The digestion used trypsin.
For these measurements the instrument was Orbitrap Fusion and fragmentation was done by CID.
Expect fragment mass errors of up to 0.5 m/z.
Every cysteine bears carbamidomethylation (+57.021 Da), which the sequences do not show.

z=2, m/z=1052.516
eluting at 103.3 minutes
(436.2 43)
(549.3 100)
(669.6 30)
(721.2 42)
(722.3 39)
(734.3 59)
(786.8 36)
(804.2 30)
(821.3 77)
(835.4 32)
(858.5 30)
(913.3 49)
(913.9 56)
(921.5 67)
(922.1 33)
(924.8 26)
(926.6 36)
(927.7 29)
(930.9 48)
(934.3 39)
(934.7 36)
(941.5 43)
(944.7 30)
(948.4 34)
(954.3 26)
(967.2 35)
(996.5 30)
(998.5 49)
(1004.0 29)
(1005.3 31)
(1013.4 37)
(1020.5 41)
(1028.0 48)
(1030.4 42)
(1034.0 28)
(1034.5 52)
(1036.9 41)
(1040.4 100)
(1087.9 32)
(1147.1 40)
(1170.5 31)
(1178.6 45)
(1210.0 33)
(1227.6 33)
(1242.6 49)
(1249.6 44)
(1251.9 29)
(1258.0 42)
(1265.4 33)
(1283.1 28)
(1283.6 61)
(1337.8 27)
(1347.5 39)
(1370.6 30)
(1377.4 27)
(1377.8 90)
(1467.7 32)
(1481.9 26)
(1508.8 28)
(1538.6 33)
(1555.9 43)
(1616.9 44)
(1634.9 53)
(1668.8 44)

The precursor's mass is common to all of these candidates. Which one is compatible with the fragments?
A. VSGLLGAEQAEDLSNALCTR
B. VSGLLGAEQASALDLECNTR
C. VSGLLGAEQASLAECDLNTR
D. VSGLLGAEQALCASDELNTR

Option A.

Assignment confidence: firm, 99%
Matched peaks:
y3: 436.2
y4: 549.3
y6: 734.3
y7: 821.3
y8: 934.3
y10: 1178.6
y11: 1249.6
y12: 1377.8
y15: 1634.9
y17²⁺: 930.9
b10: 926.6
b12: 1170.5
b13: 1283.6
b14: 1370.6
b17: 1668.8